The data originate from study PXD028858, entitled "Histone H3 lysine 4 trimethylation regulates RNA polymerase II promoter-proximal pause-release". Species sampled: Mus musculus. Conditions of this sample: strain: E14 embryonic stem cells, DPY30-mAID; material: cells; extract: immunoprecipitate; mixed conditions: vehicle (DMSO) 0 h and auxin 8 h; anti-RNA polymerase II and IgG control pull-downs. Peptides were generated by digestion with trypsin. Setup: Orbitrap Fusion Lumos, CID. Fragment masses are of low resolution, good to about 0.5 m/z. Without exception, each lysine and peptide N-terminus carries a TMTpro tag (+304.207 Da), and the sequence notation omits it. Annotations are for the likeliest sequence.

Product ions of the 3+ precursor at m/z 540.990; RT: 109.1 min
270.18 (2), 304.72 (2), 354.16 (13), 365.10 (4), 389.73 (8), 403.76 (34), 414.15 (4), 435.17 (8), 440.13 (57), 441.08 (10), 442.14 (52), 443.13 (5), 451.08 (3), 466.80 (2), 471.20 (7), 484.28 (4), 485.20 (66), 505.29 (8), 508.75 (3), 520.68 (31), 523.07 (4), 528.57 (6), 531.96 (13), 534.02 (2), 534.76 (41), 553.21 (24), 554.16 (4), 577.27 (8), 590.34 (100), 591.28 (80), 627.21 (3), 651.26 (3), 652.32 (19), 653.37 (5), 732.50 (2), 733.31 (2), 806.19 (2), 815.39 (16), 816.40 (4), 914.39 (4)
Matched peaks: b2++ (270.18), b4++ (354.16), b5++ (403.76), a1 (414.15), y4 (440.13), y4 M+1 (441.08), b1 (442.14), b1 M+1 (443.13), b6++ (485.20), b7++ (534.76), y5 (553.21), y5 M+1 (554.16), y11++ (590.34), y6 (652.32), y6 M+1 (653.37), y7 (815.39), y7 M+1 (816.40), y8 (914.39)
Best hit: HPPAVYVLPPAR (firm, 99%)
Modified residues: only the fixed ones | Chemical formula: C71[13C]7H122N18[15N]2O17 | Monoisotopic mass: 1619.9472 Da | Neutral mass: 1619.948 Da